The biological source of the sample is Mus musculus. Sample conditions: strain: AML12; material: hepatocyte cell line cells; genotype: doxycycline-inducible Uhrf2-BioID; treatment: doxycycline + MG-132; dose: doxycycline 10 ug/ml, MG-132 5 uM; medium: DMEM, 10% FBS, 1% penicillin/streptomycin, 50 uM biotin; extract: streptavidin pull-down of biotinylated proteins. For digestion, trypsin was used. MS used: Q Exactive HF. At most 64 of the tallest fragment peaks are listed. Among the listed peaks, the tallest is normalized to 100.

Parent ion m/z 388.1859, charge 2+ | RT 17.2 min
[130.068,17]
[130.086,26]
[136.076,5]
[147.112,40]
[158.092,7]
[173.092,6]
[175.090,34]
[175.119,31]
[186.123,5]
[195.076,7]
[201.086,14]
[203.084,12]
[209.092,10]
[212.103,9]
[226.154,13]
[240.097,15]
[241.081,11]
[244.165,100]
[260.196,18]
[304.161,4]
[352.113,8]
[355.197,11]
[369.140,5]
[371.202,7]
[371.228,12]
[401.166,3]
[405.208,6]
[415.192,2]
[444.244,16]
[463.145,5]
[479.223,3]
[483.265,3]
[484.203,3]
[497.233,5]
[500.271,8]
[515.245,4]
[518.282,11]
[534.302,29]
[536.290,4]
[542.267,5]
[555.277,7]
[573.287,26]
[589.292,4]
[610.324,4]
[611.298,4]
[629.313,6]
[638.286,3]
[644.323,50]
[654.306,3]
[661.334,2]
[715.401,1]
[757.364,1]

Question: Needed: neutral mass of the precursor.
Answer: Taking the proton mass 1.00728 off the m/z and then multiplying by 2 gives 774.357 Da.

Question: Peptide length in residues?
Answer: Number of residues: 7.

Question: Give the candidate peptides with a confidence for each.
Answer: MAEAEPK (98%)

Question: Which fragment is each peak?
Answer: y1-NH3 = 130.086 | y1 = 147.112 | internal AE-CO = 173.092 | a2 = 175.090 | internal AE = 201.086 | b2 = 203.084 | y2-H2O = 226.154 | y2 = 244.165 | y3-H2O = 355.197 | internal AEAE = 401.166 | y4 = 444.244 | y5-H2O = 555.277 | y5 = 573.287 | y6 = 644.323